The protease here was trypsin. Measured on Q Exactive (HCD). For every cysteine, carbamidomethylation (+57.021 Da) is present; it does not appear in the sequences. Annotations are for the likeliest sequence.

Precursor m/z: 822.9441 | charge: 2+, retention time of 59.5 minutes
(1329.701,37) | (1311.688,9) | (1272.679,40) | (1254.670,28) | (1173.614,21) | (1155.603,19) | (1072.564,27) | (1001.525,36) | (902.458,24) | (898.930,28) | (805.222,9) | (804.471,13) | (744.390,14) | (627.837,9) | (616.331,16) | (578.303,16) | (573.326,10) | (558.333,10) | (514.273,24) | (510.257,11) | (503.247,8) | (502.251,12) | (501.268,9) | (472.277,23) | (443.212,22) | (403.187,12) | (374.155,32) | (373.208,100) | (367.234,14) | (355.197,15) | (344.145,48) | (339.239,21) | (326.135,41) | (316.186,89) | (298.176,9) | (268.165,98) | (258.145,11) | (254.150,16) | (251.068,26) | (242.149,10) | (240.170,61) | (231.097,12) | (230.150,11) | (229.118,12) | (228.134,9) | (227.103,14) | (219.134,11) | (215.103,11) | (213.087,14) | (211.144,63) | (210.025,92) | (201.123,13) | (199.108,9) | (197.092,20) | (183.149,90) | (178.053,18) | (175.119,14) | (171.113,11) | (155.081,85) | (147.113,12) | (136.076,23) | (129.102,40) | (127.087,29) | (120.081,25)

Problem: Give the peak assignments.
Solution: 219.134 -> y2 +IS, 316.186 -> y3 +P, 373.208 -> y4 +G, 472.277 -> y5 +V, 573.326 -> y6 +T, 503.247 -> b5, 616.331 -> b6 +L, 744.390 -> b7 +Q, 902.458 -> b9 +SA, 1001.525 -> b10 +V, 501.268 -> b10^2+, 1072.564 -> b11 +A, 1173.614 -> b12 +T, 1272.679 -> b13 +V, 1329.701 -> b14 +G, 201.123 -> y2-H2O, 298.176 -> y3-H2O, 355.197 -> y4-H2O, 199.108 -> b2-NH3, 1155.603 -> b12-H2O, 578.303 -> b12-H2O^2+, 1254.670 -> b13-H2O, 627.837 -> b13-H2O^2+, 1311.688 -> b14-H2O, 242.149 -> AVA internal, 254.150 -> VGP internal, 258.145 -> SAV internal, 268.165 -> GPI internal, 367.234 -> VGPI internal

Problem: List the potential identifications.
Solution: {"KSESALQSAVATVGPIS": "almost certain"}

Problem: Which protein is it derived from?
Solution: PX domain-containing protein (PLOB_00011466, A0ABN8R0I1), residues 230 to 246.

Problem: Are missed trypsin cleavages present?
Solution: Cleavage was missed after K1, for a total of 1.

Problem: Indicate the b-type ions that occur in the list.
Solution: b5, b6, b7, b9, b10, b11, b12, b13 and b14.